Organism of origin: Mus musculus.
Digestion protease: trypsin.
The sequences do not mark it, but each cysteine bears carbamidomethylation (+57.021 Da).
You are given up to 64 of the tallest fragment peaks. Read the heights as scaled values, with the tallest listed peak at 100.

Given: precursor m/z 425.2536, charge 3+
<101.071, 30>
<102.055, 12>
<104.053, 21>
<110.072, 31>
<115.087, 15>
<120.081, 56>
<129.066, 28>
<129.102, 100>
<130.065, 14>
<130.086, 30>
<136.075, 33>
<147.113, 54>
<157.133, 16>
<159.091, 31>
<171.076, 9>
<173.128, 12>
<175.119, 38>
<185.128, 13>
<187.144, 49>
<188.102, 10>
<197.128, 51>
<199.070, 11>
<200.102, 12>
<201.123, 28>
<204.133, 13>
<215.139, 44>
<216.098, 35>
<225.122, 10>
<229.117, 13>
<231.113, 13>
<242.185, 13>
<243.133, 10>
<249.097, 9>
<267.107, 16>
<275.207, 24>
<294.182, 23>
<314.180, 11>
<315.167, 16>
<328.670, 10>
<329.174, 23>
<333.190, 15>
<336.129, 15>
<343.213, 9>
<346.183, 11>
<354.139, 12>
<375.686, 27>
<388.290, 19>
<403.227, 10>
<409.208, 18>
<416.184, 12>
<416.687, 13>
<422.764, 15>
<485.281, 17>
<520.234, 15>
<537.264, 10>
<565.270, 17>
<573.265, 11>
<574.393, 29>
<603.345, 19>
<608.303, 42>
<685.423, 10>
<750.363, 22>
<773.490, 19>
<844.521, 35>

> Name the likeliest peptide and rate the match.
TNTLAAQSVIKK
Certainty: 99%

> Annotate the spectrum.
y1 147.11; y2 275.21; y3 388.29; y5 574.39; y7 773.49; y8 844.52; y8^2 422.76; b2 216.10; y1-H2O 129.10; y1-NH3 130.09; y6-NH3 685.42; y6-NH3^2 343.21; b2-NH3 199.07; a2 188.10; internal QSV 315.17; Imm-Q 101.07

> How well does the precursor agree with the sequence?
The theoretical m/z is 425.2540, which gives an error of -0.9 ppm.